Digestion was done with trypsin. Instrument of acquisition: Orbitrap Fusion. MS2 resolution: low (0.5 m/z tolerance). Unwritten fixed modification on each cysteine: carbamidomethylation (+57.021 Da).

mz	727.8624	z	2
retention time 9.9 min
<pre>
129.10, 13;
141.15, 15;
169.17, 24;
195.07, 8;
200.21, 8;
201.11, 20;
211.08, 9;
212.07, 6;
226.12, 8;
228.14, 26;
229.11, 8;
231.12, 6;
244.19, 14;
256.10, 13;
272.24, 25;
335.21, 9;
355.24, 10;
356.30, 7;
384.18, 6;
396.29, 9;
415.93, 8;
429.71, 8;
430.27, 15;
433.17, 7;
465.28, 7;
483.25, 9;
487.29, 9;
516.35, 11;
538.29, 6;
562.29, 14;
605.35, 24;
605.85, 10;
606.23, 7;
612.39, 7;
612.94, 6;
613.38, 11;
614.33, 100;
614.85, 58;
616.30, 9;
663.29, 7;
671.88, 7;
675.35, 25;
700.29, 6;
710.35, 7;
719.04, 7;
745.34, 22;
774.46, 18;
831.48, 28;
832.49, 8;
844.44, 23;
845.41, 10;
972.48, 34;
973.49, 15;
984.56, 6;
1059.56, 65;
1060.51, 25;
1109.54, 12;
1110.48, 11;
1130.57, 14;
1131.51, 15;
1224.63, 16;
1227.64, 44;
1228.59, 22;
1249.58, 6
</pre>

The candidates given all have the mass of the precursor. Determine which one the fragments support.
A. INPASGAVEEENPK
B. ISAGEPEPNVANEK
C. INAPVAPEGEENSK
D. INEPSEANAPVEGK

Candidate A: INPASGAVEEENPK.

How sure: almost certain, 99%
Labelled peaks: {"614.33": "y12^2", "1059.56": "y10", "1227.64": "y12", "972.48": "y9", "228.14": "b2", "1060.51": "y10 M+1", "605.35": "y12-18^2", "844.44": "y7", "745.34": "y6", "1228.59": "y12 M+1", "973.49": "y9 M+1", "1130.57": "y11", "244.19": "y2", "129.10": "y1-18", "845.41": "y7 M+1", "487.29": "y4", "396.29": "b4", "616.30": "y5", "483.25": "b5", "211.08": "b2-17", "226.12": "y2-18", "200.21": "a2", "465.28": "b5-18", "710.35": "b8", "719.04": "parent-18^2"}